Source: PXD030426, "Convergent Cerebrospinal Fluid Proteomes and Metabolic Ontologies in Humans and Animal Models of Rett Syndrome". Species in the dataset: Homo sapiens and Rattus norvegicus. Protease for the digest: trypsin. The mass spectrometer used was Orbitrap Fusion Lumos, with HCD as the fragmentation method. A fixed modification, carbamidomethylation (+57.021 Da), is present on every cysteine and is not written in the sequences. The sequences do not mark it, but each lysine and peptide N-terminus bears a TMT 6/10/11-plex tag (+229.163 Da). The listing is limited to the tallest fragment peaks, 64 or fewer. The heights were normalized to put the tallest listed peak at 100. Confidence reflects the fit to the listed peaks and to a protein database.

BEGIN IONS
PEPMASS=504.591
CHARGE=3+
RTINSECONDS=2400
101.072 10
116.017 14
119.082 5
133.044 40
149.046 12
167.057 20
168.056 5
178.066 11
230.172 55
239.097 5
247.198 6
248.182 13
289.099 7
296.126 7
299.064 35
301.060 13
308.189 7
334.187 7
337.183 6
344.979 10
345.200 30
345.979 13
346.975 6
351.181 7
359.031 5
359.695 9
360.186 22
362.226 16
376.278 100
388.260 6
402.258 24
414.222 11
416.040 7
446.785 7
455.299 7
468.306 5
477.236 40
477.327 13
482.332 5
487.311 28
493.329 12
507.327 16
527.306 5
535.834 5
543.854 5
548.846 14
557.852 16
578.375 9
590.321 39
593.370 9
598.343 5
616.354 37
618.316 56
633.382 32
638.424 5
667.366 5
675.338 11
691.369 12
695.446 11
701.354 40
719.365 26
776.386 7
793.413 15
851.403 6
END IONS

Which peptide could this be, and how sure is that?
1. DCLTCQEK [very strong]

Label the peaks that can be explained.
376.28 = y1 | 618.32 = b3 | 230.17 = intact tag | 477.24 = a2 | 133.04 = Imm-C(cam) | 701.35 = b4-H2O | 590.32 = a3 | 616.35 = y3-NH3 | 633.38 = y3 | 345.20 = b1 | 487.31 = y2-H2O | 719.37 = b4 | 793.41 = y4 | 691.37 = a4 | 101.07 = Imm-Q | 776.39 = y4-NH3 | 289.10 = CQ internal | 308.19 = y3-H2O++

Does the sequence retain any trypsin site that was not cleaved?
No missed cleavages.

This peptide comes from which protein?
Prepronociceptin (PNOC, Q13519, Homo sapiens), residues 24 to 31.